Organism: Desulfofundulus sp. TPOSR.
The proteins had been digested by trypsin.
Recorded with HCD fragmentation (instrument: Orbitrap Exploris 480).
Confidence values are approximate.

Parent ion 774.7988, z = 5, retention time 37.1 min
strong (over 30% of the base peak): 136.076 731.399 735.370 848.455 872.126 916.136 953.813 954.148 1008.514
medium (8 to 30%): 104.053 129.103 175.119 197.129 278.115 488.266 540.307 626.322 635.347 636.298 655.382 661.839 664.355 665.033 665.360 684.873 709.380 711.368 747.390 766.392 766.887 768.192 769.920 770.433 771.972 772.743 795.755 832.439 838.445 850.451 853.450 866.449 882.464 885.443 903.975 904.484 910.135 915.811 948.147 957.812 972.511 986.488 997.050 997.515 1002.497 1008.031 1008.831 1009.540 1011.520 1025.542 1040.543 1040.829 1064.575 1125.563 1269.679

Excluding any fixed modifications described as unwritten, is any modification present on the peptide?
No, there is none to report.

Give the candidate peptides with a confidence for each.
KDQTYVLYNMTQEQLAHTLMPLGDYTKEQVRR
Conf.: confident, 99%

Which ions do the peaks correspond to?
175.119 = y1+ | 540.307 = y8++ | 626.322 = y10++ | 731.399 = y12++ | 853.450 = y14++ | 903.975 = y15++ | 972.511 = y16++ | 1008.031 = y17++ | 1064.575 = y18++ | 795.755 = y20+++ | 838.445 = y21+++ | 872.126 = y22+++ | 915.811 = y23+++ | 953.813 = y24+++ | 636.298 = b5+ | 735.370 = b6+ | 848.455 = b7+ | 1011.520 = b8+ | 1125.563 = b9+ | 278.115 = internal YN | 104.053 = immonium M | 136.076 = immonium Y | 904.484 = y15++ iso1 | 954.148 = y24+++ iso1